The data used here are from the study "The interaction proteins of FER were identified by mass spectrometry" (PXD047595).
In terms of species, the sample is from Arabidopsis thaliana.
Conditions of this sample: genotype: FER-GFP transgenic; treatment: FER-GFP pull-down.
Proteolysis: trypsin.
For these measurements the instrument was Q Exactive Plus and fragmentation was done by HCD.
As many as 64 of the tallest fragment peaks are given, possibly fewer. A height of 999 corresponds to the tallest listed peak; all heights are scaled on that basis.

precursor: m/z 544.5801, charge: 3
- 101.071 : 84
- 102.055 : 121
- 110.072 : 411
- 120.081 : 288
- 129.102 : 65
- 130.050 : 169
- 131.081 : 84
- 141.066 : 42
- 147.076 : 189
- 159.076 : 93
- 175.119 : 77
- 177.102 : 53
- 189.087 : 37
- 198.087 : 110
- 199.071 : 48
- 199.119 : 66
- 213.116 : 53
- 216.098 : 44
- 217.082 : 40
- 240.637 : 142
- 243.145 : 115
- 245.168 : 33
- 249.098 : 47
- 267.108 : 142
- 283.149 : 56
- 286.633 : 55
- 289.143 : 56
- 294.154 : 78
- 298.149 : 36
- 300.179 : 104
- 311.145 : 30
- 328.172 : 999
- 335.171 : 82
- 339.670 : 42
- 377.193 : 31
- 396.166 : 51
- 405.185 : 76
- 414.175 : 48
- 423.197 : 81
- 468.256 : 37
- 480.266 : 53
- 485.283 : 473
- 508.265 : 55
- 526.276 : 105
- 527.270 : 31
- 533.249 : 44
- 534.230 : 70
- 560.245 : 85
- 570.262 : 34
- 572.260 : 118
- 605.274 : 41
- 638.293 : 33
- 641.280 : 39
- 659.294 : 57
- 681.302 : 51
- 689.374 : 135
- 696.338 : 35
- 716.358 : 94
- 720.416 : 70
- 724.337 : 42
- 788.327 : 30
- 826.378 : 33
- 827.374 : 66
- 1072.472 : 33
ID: RGNPM(ox)SEQGVHEFQ
Posterior probability: 99%
Elemental formula: C67H102N22O24S; Calculated mass: 1630.7158 Da; Bond coverage: 8 of 13; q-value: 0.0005; Observed mass: 1630.718 Da; Termini: one end was not made by the enzyme; Order taken from the database: R1-N3, Q8-V10, E12-F13
Peak annotations: 101.07 is immonium Q | 102.06 is immonium E | 110.07 is immonium H | 120.08 is immonium F | 130.05 is y(1)-NH3 | 147.08 is y(1) | 189.09 is int. SE-CO | 199.07 is int. SE-H2O | 213.12 is b(4)++ | 217.08 is int. SE | 249.10 is int. HE-H2O | 267.11 is int. HE | 286.63 is b(5)++ | 294.15 is int. GVH | 300.18 is a(3) | 311.15 is b(3)-NH3 | 328.17 is b(3) | 396.17 is int. HEF-H2O | 414.18 is int. HEF | 423.20 is int. GVHE | 508.27 is b(5)-CH4SO | 560.25 is y(4) | 572.26 is b(5) | 605.27 is b(11)++ | 641.28 is b(6)-H2O | 659.29 is b(6) | 724.34 is b(7)-CH4SO | 788.33 is b(7) | 826.38 is y(7)-H2O | 827.37 is y(7)-NH3